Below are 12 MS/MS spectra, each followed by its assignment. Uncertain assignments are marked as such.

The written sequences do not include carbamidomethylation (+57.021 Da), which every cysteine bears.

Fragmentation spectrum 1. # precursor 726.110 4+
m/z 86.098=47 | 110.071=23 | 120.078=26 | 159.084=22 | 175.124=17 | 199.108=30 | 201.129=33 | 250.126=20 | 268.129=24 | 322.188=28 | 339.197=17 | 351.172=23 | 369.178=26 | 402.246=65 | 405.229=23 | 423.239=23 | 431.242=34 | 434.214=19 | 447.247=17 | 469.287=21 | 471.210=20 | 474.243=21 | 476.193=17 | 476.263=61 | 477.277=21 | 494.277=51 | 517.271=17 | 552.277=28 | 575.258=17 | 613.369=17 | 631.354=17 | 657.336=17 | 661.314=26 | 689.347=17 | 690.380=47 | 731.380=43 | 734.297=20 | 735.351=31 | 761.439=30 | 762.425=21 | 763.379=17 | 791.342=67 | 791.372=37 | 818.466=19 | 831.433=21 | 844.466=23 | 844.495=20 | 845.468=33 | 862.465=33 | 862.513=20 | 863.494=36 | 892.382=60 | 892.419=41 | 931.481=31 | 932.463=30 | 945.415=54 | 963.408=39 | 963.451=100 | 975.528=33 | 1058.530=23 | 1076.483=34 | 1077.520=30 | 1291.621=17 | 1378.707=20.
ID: AIHTAPVATMAFDPTSTLLATGGCDGAVR
Est. probability: 90%
Protein: Transducin beta-like protein 3 (TBL3, Q12788)
Protein's organism: Homo sapiens
Residues the ladder does not order: A1-H3, P6-V7, M10-T15, S16-A20, G22-C24, G26-R29
Explained peaks:
m/z 86.098=47 = immonium L/I | 110.071=23 = immonium H | 120.078=26 = immonium F | 159.084=22 = none | 175.124=17 = none | 199.108=30 = none | 201.129=33 = none | 250.126=20 = none | 268.129=24 = none | 322.188=28 = b3 | 339.197=17 = none | 351.172=23 = none | 369.178=26 = none | 402.246=65 = y4 | 405.229=23 = b4-H2O | 423.239=23 = b4 | 431.242=34 = none | 434.214=19 = none | 447.247=17 = none | 469.287=21 = none | 471.210=20 = none | 474.243=21 = none | 476.193=17 = none | 476.263=61 = b5-H2O | 477.277=21 = none | 494.277=51 = b5 | 517.271=17 = y5 | 552.277=28 = none | 575.258=17 = none | 613.369=17 = none | 631.354=17 = none | 657.336=17 = none | 661.314=26 = none | 689.347=17 = y14^2 | 690.380=47 = b7 | 731.380=43 = none | 734.297=20 = none | 735.351=31 = none | 761.439=30 = b8 | 762.425=21 = none | 763.379=17 = none | 791.342=67 = y8 | 791.372=37 = none | 818.466=19 = none | 831.433=21 = none | 844.466=23 = b9-H2O | 844.495=20 = none | 845.468=33 = none | 862.465=33 = b9 | 862.513=20 = none | 863.494=36 = none | 892.382=60 = y9 | 892.419=41 = none | 931.481=31 = none | 932.463=30 = none | 945.415=54 = y10-H2O | 963.408=39 = none | 963.451=100 = none | 975.528=33 = none | 1058.530=23 = none | 1076.483=34 = none | 1077.520=30 = none | 1291.621=17 = none | 1378.707=20 = none.

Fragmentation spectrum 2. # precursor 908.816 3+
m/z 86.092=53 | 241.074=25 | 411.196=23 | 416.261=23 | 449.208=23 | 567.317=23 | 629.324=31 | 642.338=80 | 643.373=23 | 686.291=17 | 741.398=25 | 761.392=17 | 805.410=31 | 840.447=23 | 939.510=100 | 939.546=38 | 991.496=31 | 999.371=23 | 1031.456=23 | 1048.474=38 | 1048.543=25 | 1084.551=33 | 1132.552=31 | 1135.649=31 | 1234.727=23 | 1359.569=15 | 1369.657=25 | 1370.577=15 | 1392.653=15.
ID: APPGFLGSLVPVVVETLGDAYPELQR
Est. probability: 90%
Protein: Alanine--tRNA ligase, mitochondrial (AARS2, Q5JTZ9)
Protein's organism: Homo sapiens
Residues the ladder does not order: A1-L9, P11-V12, V14-G18, D19-A20, Y21-E23, L24-R26
Explained peaks:
m/z 86.092=53 = none | 241.074=25 = none | 411.196=23 = none | 416.261=23 = y3 | 449.208=23 = none | 567.317=23 = none | 629.324=31 = none | 642.338=80 = none | 643.373=23 = none | 686.291=17 = none | 741.398=25 = none | 761.392=17 = none | 805.410=31 = y6 | 840.447=23 = b9 | 939.510=100 = none | 939.546=38 = b10 | 991.496=31 = y8 | 999.371=23 = none | 1031.456=23 = none | 1048.474=38 = none | 1048.543=25 = none | 1084.551=33 = none | 1132.552=31 = none | 1135.649=31 = b12 | 1234.727=23 = b13 | 1359.569=15 = none | 1369.657=25 = none | 1370.577=15 = none | 1392.653=15 = none.

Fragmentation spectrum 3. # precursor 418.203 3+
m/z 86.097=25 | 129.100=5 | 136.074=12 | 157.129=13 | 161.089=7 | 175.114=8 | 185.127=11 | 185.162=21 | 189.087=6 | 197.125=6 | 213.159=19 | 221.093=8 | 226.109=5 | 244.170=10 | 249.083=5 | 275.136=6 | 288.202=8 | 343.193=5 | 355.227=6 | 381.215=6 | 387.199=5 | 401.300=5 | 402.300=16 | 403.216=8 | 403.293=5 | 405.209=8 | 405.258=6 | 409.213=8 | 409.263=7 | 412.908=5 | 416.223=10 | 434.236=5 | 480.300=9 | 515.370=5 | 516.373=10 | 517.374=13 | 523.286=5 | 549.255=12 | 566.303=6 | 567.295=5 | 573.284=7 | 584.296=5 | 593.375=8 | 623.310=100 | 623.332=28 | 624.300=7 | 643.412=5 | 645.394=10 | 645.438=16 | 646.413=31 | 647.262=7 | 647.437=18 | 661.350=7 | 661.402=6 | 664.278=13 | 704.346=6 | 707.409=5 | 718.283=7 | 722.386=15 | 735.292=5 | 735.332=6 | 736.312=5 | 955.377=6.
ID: ALLGYADNQCK
Est. probability: 90%
Protein: Glyoxalase domain-containing protein 4 (GLOD4, Q9HC38)
Protein's organism: Homo sapiens
Residues the ladder does not order: A1-L2, N8-K11
Explained peaks:
m/z 86.097=25 = immonium L/I | 129.100=5 = y1-H2O | 136.074=12 = immonium Y | 157.129=13 = a2 | 161.089=7 = none | 175.114=8 = none | 185.127=11 = b2 | 185.162=21 = none | 189.087=6 = none | 197.125=6 = none | 213.159=19 = none | 221.093=8 = none | 226.109=5 = none | 244.170=10 = none | 249.083=5 = none | 275.136=6 = none | 288.202=8 = none | 343.193=5 = none | 355.227=6 = b4 | 381.215=6 = none | 387.199=5 = none | 401.300=5 = none | 402.300=16 = none | 403.216=8 = none | 403.293=5 = none | 405.209=8 = none | 405.258=6 = none | 409.213=8 = none | 409.263=7 = none | 412.908=5 = none | 416.223=10 = none | 434.236=5 = none | 480.300=9 = none | 515.370=5 = none | 516.373=10 = none | 517.374=13 = none | 523.286=5 = none | 549.255=12 = y4 | 566.303=6 = none | 567.295=5 = none | 573.284=7 = none | 584.296=5 = none | 593.375=8 = none | 623.310=100 = none | 623.332=28 = none | 624.300=7 = none | 643.412=5 = none | 645.394=10 = none | 645.438=16 = none | 646.413=31 = none | 647.262=7 = none | 647.437=18 = none | 661.350=7 = none | 661.402=6 = none | 664.278=13 = y5 | 704.346=6 = b7 | 707.409=5 = none | 718.283=7 = y6-NH3 | 722.386=15 = none | 735.292=5 = y6 | 735.332=6 = none | 736.312=5 = none | 955.377=6 = y8.

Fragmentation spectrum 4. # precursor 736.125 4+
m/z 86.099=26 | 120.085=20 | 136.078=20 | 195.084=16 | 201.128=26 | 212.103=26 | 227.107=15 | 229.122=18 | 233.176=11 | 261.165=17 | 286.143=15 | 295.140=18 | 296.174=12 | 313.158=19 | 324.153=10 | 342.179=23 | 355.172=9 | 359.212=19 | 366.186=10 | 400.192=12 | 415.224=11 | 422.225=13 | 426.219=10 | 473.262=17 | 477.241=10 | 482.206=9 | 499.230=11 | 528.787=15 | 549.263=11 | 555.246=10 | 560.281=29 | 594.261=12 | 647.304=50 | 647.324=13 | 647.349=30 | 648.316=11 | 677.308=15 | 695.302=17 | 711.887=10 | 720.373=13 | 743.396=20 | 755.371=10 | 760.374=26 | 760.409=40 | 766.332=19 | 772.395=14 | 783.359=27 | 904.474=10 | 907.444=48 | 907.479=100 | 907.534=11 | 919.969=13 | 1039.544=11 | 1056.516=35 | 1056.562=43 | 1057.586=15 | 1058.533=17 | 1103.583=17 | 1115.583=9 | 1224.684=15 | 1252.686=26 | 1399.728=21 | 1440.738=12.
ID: DLGNPNTAPPTPELHGINPVFLSSNPSR
Est. probability: 90%
Protein: Polyhomeotic-like protein 1 (PHC1, P78364)
Protein's organism: Homo sapiens
Residues the ladder does not order: D1-L2, N4-T7, P9-N18, P19-V20, S24-R28
Explained peaks:
m/z 86.099=26 = immonium L/I | 120.085=20 = none | 136.078=20 = none | 195.084=16 = none | 201.128=26 = none | 212.103=26 = none | 227.107=15 = none | 229.122=18 = b2 | 233.176=11 = none | 261.165=17 = none | 286.143=15 = b3 | 295.140=18 = none | 296.174=12 = none | 313.158=19 = none | 324.153=10 = y6^2 | 342.179=23 = y3-NH3 | 355.172=9 = none | 359.212=19 = none | 366.186=10 = none | 400.192=12 = none | 415.224=11 = none | 422.225=13 = none | 426.219=10 = none | 473.262=17 = none | 477.241=10 = none | 482.206=9 = none | 499.230=11 = none | 528.787=15 = none | 549.263=11 = none | 555.246=10 = none | 560.281=29 = y5 | 594.261=12 = b6-NH3 | 647.304=50 = y6 | 647.324=13 = none | 647.349=30 = int PELHGI | 648.316=11 = none | 677.308=15 = none | 695.302=17 = b7-NH3 | 711.887=10 = none | 720.373=13 = y20^3 | 743.396=20 = none | 755.371=10 = a8 | 760.374=26 = none | 760.409=40 = y7 | 766.332=19 = b8-NH3 | 772.395=14 = none | 783.359=27 = b8 | 904.474=10 = none | 907.444=48 = none | 907.479=100 = y8 | 907.534=11 = none | 919.969=13 = b18^2 | 1039.544=11 = none | 1056.516=35 = none | 1056.562=43 = none | 1057.586=15 = none | 1058.533=17 = none | 1103.583=17 = y10 | 1115.583=9 = y21^2 | 1224.684=15 = none | 1252.686=26 = none | 1399.728=21 = none | 1440.738=12 = none.

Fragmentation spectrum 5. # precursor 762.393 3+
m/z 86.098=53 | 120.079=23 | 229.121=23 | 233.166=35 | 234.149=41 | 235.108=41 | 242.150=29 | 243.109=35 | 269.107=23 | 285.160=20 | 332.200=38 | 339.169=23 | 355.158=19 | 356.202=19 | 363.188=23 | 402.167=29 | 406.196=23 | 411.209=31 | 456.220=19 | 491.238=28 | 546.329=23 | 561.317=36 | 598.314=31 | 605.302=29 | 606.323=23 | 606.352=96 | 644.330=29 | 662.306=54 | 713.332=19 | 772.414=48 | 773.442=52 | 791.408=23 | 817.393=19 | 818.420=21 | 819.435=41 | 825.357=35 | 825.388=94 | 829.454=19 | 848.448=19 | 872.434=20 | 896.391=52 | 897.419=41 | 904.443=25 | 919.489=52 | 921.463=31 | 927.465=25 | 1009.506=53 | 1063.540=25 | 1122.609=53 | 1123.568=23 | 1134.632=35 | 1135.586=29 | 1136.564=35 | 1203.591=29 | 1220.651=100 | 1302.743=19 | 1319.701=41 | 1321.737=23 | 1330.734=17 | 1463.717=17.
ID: FLAITTDCLQLLAYGNQESK
Est. probability: 65%
Other possibilities: FLAITTDCLQILAYGNQESK (25%)
Explained peaks, assuming the first:
m/z 86.098=53 = immonium L/I | 120.079=23 = immonium F | 229.121=23 = none | 233.166=35 = a2 | 234.149=41 = y2 | 235.108=41 = none | 242.150=29 = none | 243.109=35 = none | 269.107=23 = none | 285.160=20 = none | 332.200=38 = b3 | 339.169=23 = none | 355.158=19 = none | 356.202=19 = none | 363.188=23 = y3 | 402.167=29 = none | 406.196=23 = none | 411.209=31 = none | 456.220=19 = none | 491.238=28 = y4 | 546.329=23 = b5 | 561.317=36 = none | 598.314=31 = none | 605.302=29 = y5 | 606.323=23 = none | 606.352=96 = none | 644.330=29 = none | 662.306=54 = y6 | 713.332=19 = none | 772.414=48 = none | 773.442=52 = none | 791.408=23 = none | 817.393=19 = none | 818.420=21 = none | 819.435=41 = none | 825.357=35 = none | 825.388=94 = y7 | 829.454=19 = none | 848.448=19 = none | 872.434=20 = none | 896.391=52 = none | 897.419=41 = none | 904.443=25 = b8-H2O | 919.489=52 = none | 921.463=31 = none | 927.465=25 = none | 1009.506=53 = y9 | 1063.540=25 = none | 1122.609=53 = none | 1123.568=23 = none | 1134.632=35 = none | 1135.586=29 = none | 1136.564=35 = none | 1203.591=29 = none | 1220.651=100 = none | 1302.743=19 = none | 1319.701=41 = none | 1321.737=23 = none | 1330.734=17 = none | 1463.717=17 = none.

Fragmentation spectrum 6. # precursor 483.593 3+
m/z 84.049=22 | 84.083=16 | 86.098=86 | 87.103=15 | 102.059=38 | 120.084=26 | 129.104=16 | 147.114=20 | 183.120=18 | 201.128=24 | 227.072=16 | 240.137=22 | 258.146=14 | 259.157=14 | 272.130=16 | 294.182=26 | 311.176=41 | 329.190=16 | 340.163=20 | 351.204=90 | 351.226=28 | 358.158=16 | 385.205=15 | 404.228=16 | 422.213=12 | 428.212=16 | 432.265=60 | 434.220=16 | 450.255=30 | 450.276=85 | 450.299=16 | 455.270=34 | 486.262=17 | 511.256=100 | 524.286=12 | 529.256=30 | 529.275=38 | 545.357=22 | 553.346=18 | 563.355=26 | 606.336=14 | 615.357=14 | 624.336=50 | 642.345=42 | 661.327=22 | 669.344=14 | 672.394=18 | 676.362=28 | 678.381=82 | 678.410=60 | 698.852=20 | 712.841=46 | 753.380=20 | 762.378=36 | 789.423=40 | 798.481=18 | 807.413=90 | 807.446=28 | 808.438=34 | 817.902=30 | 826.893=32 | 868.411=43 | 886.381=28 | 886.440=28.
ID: EKAEALEDLVGFK
Est. probability: 99%
Protein: Proliferation marker protein Ki-67 (MKI67, P46013)
Protein's organism: Homo sapiens
Residues the ladder does not order: E1-K2, A3-A5
Explained peaks:
m/z 84.049=22 = none | 84.083=16 = none | 86.098=86 = immonium L/I | 87.103=15 = none | 102.059=38 = none | 120.084=26 = none | 129.104=16 = y1-H2O | 147.114=20 = y1 | 183.120=18 = none | 201.128=24 = none | 227.072=16 = none | 240.137=22 = b2-H2O | 258.146=14 = b2 | 259.157=14 = none | 272.130=16 = none | 294.182=26 = y2 | 311.176=41 = b3-H2O | 329.190=16 = none | 340.163=20 = none | 351.204=90 = y3 | 351.226=28 = none | 358.158=16 = none | 385.205=15 = none | 404.228=16 = none | 422.213=12 = none | 428.212=16 = none | 432.265=60 = none | 434.220=16 = none | 450.255=30 = none | 450.276=85 = y4 | 450.299=16 = none | 455.270=34 = none | 486.262=17 = none | 511.256=100 = b5-H2O | 524.286=12 = none | 529.256=30 = b5 | 529.275=38 = none | 545.357=22 = none | 553.346=18 = none | 563.355=26 = y5 | 606.336=14 = none | 615.357=14 = none | 624.336=50 = b6-H2O | 642.345=42 = b6 | 661.327=22 = none | 669.344=14 = none | 672.394=18 = none | 676.362=28 = none | 678.381=82 = y6 | 678.410=60 = none | 698.852=20 = none | 712.841=46 = none | 753.380=20 = b7-H2O | 762.378=36 = none | 789.423=40 = y7-H2O | 798.481=18 = none | 807.413=90 = y7 | 807.446=28 = none | 808.438=34 = none | 817.902=30 = none | 826.893=32 = none | 868.411=43 = b8-H2O | 886.381=28 = none | 886.440=28 = none.

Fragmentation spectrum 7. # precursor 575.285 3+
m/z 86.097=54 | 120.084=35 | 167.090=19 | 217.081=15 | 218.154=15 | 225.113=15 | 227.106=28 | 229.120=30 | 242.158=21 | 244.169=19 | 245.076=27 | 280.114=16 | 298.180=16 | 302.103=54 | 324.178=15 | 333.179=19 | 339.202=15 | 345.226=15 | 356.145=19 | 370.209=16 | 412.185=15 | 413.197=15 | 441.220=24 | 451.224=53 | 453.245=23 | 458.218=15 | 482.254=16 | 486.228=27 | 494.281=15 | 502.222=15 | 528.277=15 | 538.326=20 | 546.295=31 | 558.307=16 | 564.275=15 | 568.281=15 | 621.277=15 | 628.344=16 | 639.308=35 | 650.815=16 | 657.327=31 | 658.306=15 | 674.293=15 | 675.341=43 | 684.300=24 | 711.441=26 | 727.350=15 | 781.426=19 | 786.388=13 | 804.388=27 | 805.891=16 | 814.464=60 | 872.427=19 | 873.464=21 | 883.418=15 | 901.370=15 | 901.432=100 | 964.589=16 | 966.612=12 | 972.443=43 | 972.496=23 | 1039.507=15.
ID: (pyro)-QLIDEGIAPEEGGVDAK
Est. probability: 90%
Protein: Zinc finger C3HC-type protein 1 (ZC3HC1, Q86WB0)
Protein's organism: Homo sapiens
Residues the ladder does not order: Q1-D4, E5-G6, G12-V14, A16-K17
Explained peaks:
m/z 86.097=54 = immonium L/I | 120.084=35 = none | 167.090=19 = y3^2 | 217.081=15 = none | 218.154=15 = y2 | 225.113=15 = none | 227.106=28 = none | 229.120=30 = none | 242.158=21 = none | 244.169=19 = none | 245.076=27 = none | 280.114=16 = none | 298.180=16 = none | 302.103=54 = int DEG | 324.178=15 = none | 333.179=19 = y3 | 339.202=15 = none | 345.226=15 = none | 356.145=19 = none | 370.209=16 = none | 412.185=15 = none | 413.197=15 = none | 441.220=24 = none | 451.224=53 = y9^2 | 453.245=23 = b4 | 458.218=15 = none | 482.254=16 = none | 486.228=27 = none | 494.281=15 = none | 502.222=15 = none | 528.277=15 = y6-H2O | 538.326=20 = none | 546.295=31 = y6 | 558.307=16 = none | 564.275=15 = b5-H2O | 568.281=15 = none | 621.277=15 = none | 628.344=16 = none | 639.308=35 = b6 | 650.815=16 = none | 657.327=31 = y7-H2O | 658.306=15 = y7-NH3 | 674.293=15 = none | 675.341=43 = y7 | 684.300=24 = none | 711.441=26 = none | 727.350=15 = none | 781.426=19 = none | 786.388=13 = y8-H2O | 804.388=27 = y8 | 805.891=16 = none | 814.464=60 = none | 872.427=19 = none | 873.464=21 = none | 883.418=15 = y9-H2O | 901.370=15 = none | 901.432=100 = y9 | 964.589=16 = none | 966.612=12 = none | 972.443=43 = none | 972.496=23 = y10 | 1039.507=15 = none.

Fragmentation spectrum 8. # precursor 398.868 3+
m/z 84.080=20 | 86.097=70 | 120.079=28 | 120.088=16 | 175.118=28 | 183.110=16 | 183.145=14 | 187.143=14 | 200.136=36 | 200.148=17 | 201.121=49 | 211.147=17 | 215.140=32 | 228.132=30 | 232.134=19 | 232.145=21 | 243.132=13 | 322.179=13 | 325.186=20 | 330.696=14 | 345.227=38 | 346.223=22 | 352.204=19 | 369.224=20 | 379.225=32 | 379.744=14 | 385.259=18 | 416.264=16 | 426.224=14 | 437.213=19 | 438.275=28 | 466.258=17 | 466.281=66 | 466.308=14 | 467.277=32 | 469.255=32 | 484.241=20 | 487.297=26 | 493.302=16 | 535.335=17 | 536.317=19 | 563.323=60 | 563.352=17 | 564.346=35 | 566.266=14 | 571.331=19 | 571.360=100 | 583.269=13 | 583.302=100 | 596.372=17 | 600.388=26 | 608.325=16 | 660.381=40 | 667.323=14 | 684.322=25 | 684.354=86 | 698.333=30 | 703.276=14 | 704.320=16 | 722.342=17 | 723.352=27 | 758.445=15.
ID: no reliable match

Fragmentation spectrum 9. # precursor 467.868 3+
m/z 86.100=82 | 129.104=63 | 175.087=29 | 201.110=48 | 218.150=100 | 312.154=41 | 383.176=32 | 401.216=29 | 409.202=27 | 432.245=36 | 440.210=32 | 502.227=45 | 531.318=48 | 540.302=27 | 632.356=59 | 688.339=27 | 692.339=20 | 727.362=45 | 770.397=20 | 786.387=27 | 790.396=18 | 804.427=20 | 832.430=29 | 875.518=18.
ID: no reliable match

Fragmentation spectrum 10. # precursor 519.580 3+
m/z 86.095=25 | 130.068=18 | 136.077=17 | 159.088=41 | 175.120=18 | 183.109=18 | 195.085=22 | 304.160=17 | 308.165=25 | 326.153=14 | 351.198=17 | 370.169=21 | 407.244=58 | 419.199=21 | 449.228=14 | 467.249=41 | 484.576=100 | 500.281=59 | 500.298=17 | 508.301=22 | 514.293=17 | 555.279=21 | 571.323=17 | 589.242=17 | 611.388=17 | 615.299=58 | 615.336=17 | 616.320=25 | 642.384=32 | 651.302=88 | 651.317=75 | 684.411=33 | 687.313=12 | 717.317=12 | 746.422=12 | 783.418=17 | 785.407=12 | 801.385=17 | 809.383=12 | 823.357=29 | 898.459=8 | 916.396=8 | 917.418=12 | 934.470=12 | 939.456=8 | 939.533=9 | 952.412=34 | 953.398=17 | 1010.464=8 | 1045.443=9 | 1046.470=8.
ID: not identified

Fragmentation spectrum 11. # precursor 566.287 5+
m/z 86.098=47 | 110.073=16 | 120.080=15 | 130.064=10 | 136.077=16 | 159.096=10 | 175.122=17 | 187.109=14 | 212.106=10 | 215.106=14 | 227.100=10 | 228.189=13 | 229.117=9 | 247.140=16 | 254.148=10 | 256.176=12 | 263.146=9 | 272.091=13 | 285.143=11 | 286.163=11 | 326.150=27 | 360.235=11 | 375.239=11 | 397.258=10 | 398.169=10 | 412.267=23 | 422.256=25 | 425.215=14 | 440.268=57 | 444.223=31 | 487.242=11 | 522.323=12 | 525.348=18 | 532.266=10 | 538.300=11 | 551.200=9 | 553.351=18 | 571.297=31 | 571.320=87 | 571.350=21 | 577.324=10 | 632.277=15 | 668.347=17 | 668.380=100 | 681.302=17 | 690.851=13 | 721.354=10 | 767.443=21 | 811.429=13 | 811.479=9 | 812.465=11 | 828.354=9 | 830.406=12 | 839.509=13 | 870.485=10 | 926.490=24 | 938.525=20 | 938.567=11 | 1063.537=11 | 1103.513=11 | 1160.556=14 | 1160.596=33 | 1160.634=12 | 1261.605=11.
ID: no confident match

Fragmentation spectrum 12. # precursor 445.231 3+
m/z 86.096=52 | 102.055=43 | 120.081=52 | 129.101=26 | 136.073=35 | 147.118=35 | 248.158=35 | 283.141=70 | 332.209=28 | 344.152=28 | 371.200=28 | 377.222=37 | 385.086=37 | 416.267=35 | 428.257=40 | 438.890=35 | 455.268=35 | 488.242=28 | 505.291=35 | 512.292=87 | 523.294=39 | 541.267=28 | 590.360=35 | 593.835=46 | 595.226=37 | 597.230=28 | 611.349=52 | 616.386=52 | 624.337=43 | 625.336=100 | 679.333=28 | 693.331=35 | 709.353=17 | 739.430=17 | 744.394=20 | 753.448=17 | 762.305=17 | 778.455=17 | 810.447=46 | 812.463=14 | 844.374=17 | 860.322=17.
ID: FYNVGHLSIQR
Est. probability: 70%
Explained peaks:
m/z 86.096=52 = immonium L/I | 102.055=43 = none | 120.081=52 = immonium F | 129.101=26 = none | 136.073=35 = immonium Y | 147.118=35 = none | 248.158=35 = none | 283.141=70 = a2 | 332.209=28 = none | 344.152=28 = none | 371.200=28 = none | 377.222=37 = y6^2 | 385.086=37 = none | 416.267=35 = y3 | 428.257=40 = none | 438.890=35 = none | 455.268=35 = y8^2 | 488.242=28 = none | 505.291=35 = none | 512.292=87 = y9^2 | 523.294=39 = none | 541.267=28 = none | 590.360=35 = none | 593.835=46 = y10^2 | 595.226=37 = none | 597.230=28 = none | 611.349=52 = none | 616.386=52 = y5 | 624.337=43 = none | 625.336=100 = none | 679.333=28 = none | 693.331=35 = none | 709.353=17 = none | 739.430=17 = none | 744.394=20 = none | 753.448=17 = y6 | 762.305=17 = none | 778.455=17 = none | 810.447=46 = y7 | 812.463=14 = none | 844.374=17 = none | 860.322=17 = none.

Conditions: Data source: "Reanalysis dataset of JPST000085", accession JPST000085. The sample was taken from Homo sapiens. Digestion of the proteins employed trypsin. Acquired on TripleTOF 5600.